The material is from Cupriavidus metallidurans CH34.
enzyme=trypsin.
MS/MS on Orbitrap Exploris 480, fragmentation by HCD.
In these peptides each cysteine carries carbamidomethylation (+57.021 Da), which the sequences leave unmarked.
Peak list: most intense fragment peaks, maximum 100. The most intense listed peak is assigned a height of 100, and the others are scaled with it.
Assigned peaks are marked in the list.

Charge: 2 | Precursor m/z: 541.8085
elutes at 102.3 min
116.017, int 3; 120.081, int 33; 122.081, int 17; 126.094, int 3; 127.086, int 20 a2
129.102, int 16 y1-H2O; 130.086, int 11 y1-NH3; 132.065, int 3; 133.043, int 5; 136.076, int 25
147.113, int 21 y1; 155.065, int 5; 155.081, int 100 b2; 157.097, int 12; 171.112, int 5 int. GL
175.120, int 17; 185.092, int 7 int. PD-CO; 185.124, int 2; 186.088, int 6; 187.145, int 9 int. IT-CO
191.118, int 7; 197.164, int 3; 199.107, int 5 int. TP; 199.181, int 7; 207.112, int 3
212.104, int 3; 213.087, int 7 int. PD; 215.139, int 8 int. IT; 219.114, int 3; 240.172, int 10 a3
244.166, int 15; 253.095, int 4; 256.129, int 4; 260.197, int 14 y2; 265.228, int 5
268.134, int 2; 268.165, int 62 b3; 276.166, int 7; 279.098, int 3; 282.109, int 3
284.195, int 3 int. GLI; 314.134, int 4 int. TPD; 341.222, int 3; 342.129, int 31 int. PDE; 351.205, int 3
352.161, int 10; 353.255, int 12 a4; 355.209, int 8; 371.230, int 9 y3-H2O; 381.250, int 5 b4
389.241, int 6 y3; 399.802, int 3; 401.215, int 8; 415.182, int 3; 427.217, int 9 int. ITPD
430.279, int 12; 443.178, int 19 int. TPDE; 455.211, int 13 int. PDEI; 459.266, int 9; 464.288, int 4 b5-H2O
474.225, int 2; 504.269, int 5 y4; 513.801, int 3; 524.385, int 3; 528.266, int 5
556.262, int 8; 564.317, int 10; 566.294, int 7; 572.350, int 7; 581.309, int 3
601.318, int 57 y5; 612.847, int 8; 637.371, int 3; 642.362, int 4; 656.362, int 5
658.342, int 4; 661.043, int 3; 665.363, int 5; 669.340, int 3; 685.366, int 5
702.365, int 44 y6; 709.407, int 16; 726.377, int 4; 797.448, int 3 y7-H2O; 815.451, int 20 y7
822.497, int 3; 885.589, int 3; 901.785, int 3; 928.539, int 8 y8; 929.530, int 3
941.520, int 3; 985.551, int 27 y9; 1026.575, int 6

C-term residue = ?
K, that is, lysine.

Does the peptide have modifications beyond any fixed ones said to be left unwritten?
Nope.

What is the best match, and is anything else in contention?
PGLITPDEIK
Estimated confidence: secure
Not ruled out: none close

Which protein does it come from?
Succinate--CoA ligase [ADP-forming] subunit alpha (sucD, Q1LR70), residues 130 to 139.